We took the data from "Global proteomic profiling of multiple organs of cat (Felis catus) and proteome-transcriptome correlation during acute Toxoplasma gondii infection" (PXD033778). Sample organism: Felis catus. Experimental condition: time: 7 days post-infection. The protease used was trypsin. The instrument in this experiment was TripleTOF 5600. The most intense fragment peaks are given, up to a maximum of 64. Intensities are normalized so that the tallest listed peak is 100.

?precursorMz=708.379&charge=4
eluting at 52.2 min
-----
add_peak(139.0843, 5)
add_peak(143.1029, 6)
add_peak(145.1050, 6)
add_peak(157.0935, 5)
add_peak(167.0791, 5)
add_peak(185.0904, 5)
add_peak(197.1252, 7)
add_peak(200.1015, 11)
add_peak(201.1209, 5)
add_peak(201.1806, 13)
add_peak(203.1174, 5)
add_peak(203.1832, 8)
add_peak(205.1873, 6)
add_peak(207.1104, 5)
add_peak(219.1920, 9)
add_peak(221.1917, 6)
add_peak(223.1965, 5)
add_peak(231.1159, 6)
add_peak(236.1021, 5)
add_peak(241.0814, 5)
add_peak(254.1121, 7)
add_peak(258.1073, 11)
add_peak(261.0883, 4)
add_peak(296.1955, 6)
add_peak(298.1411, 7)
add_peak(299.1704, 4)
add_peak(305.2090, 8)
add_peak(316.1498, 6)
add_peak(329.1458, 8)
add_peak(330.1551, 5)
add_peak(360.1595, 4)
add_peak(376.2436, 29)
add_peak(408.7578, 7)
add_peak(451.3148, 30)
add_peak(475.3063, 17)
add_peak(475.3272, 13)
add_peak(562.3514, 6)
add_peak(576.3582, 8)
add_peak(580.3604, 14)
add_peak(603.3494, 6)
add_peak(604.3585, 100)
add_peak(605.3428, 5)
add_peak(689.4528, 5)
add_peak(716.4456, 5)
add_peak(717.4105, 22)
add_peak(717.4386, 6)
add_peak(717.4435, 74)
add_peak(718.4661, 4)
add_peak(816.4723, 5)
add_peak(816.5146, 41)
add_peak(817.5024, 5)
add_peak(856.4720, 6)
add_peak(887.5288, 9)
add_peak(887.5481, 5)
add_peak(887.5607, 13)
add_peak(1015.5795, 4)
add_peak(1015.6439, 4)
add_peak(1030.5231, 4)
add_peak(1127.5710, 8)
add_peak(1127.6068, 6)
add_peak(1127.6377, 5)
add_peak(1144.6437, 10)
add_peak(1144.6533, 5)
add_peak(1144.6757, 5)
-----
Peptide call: [iTRAQ8plex]-AVEIVAQEMVTDLPSSFEEK[iTRAQ8plex]
Confidence: 99%
Modifications: an iTRAQ 8-plex tag on the N-terminus and an iTRAQ 8-plex tag on K20 | From protein: Sterol carrier protein 2 (SCP2, A0ABI7ZBT2) | Protein positions: 269-288
Peak identities:
451.3148 → y(1)
580.3604 → y(2)
856.4720 → y(4)
1030.5231 → y(6)
1127.5710 → y(7)
376.2436 → b(1)
475.3272 → b(2)
604.3585 → b(3)
717.4435 → b(4)
816.5146 → b(5)
887.5481 → b(6)
1144.6533 → b(8)
562.3514 → y(2)-H2O
1127.6377 → b(8)-NH3
576.3582 → a(3)
689.4528 → a(4)
185.0904 → internal PS
200.1015 → internal AQ
201.1209 → internal VT
231.1159 → internal MV
258.1073 → internal QE
261.0883 → internal EM
298.1411 → internal VTD-H2O
299.1704 → internal VAQ
316.1498 → internal VTD
329.1458 → internal AQE
360.1595 → internal EMV